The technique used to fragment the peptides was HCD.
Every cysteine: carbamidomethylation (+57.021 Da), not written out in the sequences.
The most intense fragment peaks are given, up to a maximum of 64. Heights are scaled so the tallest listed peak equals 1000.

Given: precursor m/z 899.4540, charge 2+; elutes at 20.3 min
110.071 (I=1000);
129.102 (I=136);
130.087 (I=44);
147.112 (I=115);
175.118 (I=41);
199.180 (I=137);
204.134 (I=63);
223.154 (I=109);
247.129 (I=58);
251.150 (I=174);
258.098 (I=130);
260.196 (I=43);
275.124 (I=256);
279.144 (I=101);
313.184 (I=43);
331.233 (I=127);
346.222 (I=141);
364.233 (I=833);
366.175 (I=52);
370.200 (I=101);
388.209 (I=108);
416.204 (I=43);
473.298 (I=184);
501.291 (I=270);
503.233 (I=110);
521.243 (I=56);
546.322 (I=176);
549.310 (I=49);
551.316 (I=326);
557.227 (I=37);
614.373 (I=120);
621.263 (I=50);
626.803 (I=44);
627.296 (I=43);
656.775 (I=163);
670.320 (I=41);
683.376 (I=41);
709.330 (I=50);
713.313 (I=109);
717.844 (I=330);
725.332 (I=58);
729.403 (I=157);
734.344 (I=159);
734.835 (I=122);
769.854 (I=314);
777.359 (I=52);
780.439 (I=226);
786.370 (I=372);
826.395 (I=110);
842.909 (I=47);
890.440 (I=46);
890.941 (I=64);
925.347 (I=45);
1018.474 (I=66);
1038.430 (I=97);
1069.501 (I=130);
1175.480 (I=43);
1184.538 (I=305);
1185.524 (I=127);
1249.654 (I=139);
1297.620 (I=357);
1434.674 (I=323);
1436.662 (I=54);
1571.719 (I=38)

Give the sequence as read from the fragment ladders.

The precursor's neutral mass is 1796.893 Da, given m/z 899.4540 and charge 2+.

Starting from water plus a proton (19.018), the y series reads from the C-terminus:
y1 147.112: +128.094 = K
y2 260.196: +113.084 = L/I
y3 331.233: +71.037 = A
y5 546.322: +215.089 = possibly N + T, or Q + S (order not shown)
y6 683.376: +137.054 = H
y7 780.439: +97.063 = P
y9 1069.501: +289.062 = possibly C(+57.02) + E (order not shown)
y10 1184.538: +115.037 = D
y11 1297.620: +113.082 = L/I
y12 1434.674: +137.054 = H
y13 1571.719: +137.045 = H
From the final y ion to the whole peptide (MH+): 226.18 = a gap consistent with L/I + L/I

For the b series, read from the N-terminus and start from a proton (1.007):
b(n) 364.233: +363.226 = a gap of unknown composition
b(n) 501.291: +137.058 = H
b(n) 614.373: +113.082 = L/I
b(n) 729.403: +115.030 = D
b(n) 1018.474: +289.071 = possibly C(+57.02) + E (order not shown)

Reading, N- to C-terminus: (226.18 Da)HHLD(289.071 Da)PH(215.089 Da)ALK (unresolved stretches are given as masses). Each L may be isoleucine.

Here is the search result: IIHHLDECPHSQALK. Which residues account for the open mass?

Gap 226.18 -> II (226.168)
Gap 289.071 -> EC(cam) (289.073)
Gap 215.089 -> SQ (215.091)
The peptide's calculated mass is 1796.899 Da.

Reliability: 99%
Assignments: 110.071 immonium H; 129.102 y1-H2O; 130.087 y1-NH3; 147.112 y1; 199.180 a2; 223.154 IH-CO internal; 247.129 HH-CO internal; 251.150 IH internal; 260.196 y2; 275.124 HH internal; 313.184 QAL internal; 331.233 y3; 346.222 b3-H2O; 364.233 b3; 366.175 HLD internal; 388.209 IHH internal; 473.298 a4; 501.291 b4; 503.233 HHLD internal; 521.243 PHSQA internal; 546.322 y5; 614.373 b5; 626.803 b10 2+; 670.320 b11 2+; 683.376 y6; 709.330 y12-NH3 2+; 717.844 y12 2+; 725.332 b12-H2O 2+; 729.403 b6; 734.344 b12 2+; 769.854 b13 2+; 777.359 y13-H2O 2+; 780.439 y7; 786.370 y13 2+; 826.395 b14 2+; 842.909 y14 2+; 890.440 p-H2O 2+; 890.941 p-NH3 2+; 1018.474 b8; 1069.501 y9; 1184.538 y10; 1297.620 y11; 1434.674 y12; 1571.719 y13